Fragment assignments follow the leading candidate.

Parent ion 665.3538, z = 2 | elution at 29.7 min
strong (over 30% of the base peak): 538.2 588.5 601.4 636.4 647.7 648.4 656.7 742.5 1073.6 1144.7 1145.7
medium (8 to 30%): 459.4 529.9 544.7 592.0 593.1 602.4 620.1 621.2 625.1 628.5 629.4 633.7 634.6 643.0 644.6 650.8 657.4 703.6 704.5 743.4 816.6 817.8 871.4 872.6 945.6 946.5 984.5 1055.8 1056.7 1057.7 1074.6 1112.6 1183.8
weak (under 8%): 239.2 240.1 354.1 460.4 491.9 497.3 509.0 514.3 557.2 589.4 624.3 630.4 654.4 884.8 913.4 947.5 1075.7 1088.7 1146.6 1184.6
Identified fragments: b2-H2O at 239.2, y4 at 459.4, y4 isotope at 460.4, b4-NH3 at 497.3, b4 at 514.3, y5 at 588.5, y5 isotope at 589.4, parent-H2O++ at 656.7, y6 at 703.6, y6 isotope at 704.5, b6 at 742.5, b6 isotope at 743.4, y7 at 816.6, b7 at 871.4, y8 at 945.6, y8 isotope at 946.5, b8 at 984.5, y9 at 1073.6, y9 isotope at 1074.6, b9 at 1112.6, y10 at 1144.7, y10 isotope at 1145.7, b10 at 1183.8, b10 isotope at 1184.6
Top candidate: (cam)-KAQELDELQAK (confidence 45%) / K(cam)AQELDELQAK (confidence 25%) / none of these (confidence 30%)
Precursor neutral mass: 1328.693 Da

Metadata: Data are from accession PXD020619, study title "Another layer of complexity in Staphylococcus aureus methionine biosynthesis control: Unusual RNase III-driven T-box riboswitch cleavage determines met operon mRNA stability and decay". Sample origin: Staphylococcus aureus subsp. aureus str. Newman. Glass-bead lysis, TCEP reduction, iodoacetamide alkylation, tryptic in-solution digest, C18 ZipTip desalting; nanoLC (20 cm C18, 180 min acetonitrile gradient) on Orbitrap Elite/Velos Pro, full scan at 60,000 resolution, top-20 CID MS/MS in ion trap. Experimental condition: strain: Newman; material: cells; medium: chemically defined medium without methionine; treatment: methionine addition after methionine deprivation; dose: 10 mM methionine; time: 60 min after methionine addition; method: Orbitrap Elite, label-free. The sample was digested using trypsin. The peptide ions were fragmented by CID. The fragment scans are low resolution (about ±0.5 m/z).